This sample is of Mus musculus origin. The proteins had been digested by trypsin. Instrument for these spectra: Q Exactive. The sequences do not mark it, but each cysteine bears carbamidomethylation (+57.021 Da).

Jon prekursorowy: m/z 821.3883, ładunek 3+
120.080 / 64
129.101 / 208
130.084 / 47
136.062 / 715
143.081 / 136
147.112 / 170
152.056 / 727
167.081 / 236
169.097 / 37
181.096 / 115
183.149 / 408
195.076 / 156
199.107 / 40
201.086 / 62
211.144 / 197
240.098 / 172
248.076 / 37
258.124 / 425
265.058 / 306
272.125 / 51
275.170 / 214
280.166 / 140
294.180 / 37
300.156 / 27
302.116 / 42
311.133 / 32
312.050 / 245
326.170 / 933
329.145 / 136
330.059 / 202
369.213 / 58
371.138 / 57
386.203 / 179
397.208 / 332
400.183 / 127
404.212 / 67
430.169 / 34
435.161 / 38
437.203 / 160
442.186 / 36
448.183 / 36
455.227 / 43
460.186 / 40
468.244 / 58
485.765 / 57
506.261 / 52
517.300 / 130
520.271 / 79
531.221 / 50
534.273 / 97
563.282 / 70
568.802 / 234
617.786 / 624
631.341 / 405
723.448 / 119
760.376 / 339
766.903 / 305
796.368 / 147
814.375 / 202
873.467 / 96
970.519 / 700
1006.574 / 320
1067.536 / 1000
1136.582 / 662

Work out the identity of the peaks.
129.101 y1-H2O; 130.084 y1-NH3; 143.081 b2; 147.112 y1; 272.125 b3; 275.170 y2; 300.156 internal IDA; 311.133 internal AEQ-H2O; 326.170 internal PID; 329.145 internal AEQ; 386.203 y3-H2O; 397.208 internal PIDA; 400.183 b4; 404.212 y3; 448.183 internal QMST; 460.186 internal AEQM; 485.765 y8++; 517.300 y4; 520.271 y9-H3PO4++; 531.221 b5; 568.802 y10-H3PO4++; 617.786 y10++; 631.341 y5; 760.376 y6; 766.903 y14-H3PO4++; 814.375 b8-H2O; 873.467 y7; 970.519 y8; 1136.582 y10-H3PO4

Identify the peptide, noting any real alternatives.
AAEQMSTLPIDAPS(+79.97)PLENLEQK
Chance of being right: 99%
Close rivals: none